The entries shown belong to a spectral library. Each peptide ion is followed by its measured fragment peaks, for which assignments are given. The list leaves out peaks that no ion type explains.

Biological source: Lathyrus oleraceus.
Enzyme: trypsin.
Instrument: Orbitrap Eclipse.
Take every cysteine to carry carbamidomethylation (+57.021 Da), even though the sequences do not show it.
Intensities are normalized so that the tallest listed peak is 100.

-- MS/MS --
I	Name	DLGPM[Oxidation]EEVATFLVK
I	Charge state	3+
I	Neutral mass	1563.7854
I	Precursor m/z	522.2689
mass      int       Annotation
1035.566  7.9       y9+
906.525   6.9       y8+
887.380   5.0       b8+
788.311   19.5      b7+
777.485   25.3      y7+
770.300   7.2       b7-H2O+
724.314   3.8       b7-CH4SO+
678.417   60.1      y6+
660.406   6.5       y6-H2O+
659.270   17.0      b6+
641.264   4.9       b6-H2O+
640.332   5.5       y11++
607.380   31.6      y5+
530.229   5.1       b5+
506.334   17.5      y4+
503.180   7.9       int. PM[Oxidation]EE
433.244   11.2      int. ATFL
431.159   11.6      int. GPM[Oxidation]E
383.193   5.2       b4+
374.138   8.3       int. PM[Oxidation]E
362.207   9.7       int. TFL
359.265   11.8      y3+
302.116   4.4       int. GPM[Oxidation]
261.160   4.5       int. FL
249.123   6.5       int. TF
246.181   17.2      y2+
245.095   8.9       int. PM[Oxidation]
233.165   4.5       int. FL-CO
229.118   11.2      b2+
221.128   6.7       int. TF-CO
201.123   100.0     a2+
147.113   16.9      y1+
130.086   10.2      y1-NH3+
129.102   10.2      y1-H2O+
120.081   55.2      imm(F)
102.055   7.4       imm(E)
Confidence: 99%

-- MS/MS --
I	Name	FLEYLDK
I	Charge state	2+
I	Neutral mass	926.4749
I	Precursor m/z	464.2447
mass      int       Annotation
780.411   14.2      y6+
667.329   26.2      y5+
649.319   10.1      y5-H2O+
538.287   14.1      y4+
521.224   1.7       int. EYLD
406.197   5.6       int. LEY
392.182   2.8       int. YLD
390.206   1.2       b3+
388.186   2.2       int. LEY-H2O
375.224   13.2      y3+
293.113   6.7       int. EY
277.155   1.5       int. YL
275.103   2.4       int. EY-H2O
265.118   7.1       int. EY-CO
262.140   21.1      y2+
261.160   6.0       b2+
249.160   4.4       int. YL-CO
245.113   1.3       y2-NH3+
244.129   2.6       y2-H2O+
243.134   5.0       int. LE
233.165   40.1      a2+
229.119   1.5       int. LD
215.139   2.6       int. LE-CO
147.113   9.4       y1+
136.075   11.1      imm(Y)
130.086   5.2       y1-NH3+
129.102   12.3      y1-H2O+
120.080   100.0     imm(F)
102.055   1.1       imm(E)
86.096    20.3      imm(L/I)
84.080    7.7       imm(K-NH3)
84.044    2.3       imm(E-H2O)
Confidence: 99%

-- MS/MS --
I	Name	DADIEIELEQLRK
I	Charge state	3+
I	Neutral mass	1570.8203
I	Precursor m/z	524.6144
mass      int       Annotation
1157.653  25.2      y9+
1139.641  6.7       y9-H2O+
1028.611  37.3      y8+
915.527   74.2      y7+
898.506   4.5       y7-NH3+
897.517   8.5       y7-H2O+
786.484   55.8      y6+
728.908   5.5       y12++
693.387   71.7      y11++
684.381   5.5       y11-H2O++
673.401   39.7      y5+
655.392   4.0       y5-H2O+
635.874   31.6      y10++
579.332   55.5      y9++
570.327   36.2      y9-H2O++
544.358   21.1      y4+
514.811   35.6      y8++
485.260   4.6       int. IEIE
471.246   6.8       int. DIEI
458.267   14.7      y7++
449.262   8.8       y7-H2O++
416.300   6.7       y3+
393.747   7.6       y6++
372.178   6.5       int. EIE
358.162   30.1      int. DIE
354.167   6.4       int. EIE-H2O
303.215   6.5       y2+
302.099   33.1      b3+
243.135   24.4      int. IE
229.119   13.1      int. DI
225.122   7.7       int. IE-H2O
215.139   29.7      int. IE-CO
201.124   56.2      int. DI-CO
187.072   31.3      b2+
159.076   100.0     a2+
147.113   5.4       y1+
130.086   4.1       y1-NH3+
129.102   6.8       y1-H2O+
102.055   4.2       imm(E)
Confidence: 99%